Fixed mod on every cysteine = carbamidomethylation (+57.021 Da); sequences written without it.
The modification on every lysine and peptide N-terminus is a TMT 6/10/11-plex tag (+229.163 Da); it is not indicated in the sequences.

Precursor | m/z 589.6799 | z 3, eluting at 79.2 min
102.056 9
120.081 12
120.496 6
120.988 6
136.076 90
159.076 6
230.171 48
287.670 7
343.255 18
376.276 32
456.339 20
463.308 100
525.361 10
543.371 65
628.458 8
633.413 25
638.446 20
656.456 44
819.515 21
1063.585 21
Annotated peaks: 463.308 y2 | 136.076 imm(Y) | 543.371 b3 | 230.171 whole tag | 656.456 b4 | 376.276 y1 | 633.413 y4 | 1063.585 b7 | 819.515 b5 | 638.446 b4-H2O | 456.339 b2 | 343.255 b1 | 525.361 b3-H2O | 102.056 imm(E) | 628.458 a4
Suggested sequence: LISLYEDAGISK
Match confidence: 99%
PTMs: only the fixed ones
Formula: C75[13C]8H137N15[15N]2O24
Calculated monoisotopic mass: 1766.0231 Da
Precursor mass error: -3.0 ppm
Bonds covered: 9 of 11
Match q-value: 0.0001
Taxon: Danio rerio
Observed mass: 1766.018 Da
Residues whose order the peaks leave open: E6-D7, G9-I10

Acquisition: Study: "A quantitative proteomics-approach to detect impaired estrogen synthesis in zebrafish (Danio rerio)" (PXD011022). Material from Danio rerio was analysed. Conditions of this sample: material: liver; time: 21 days exposure. enzyme=trypsin. The measurements were made on Q Exactive.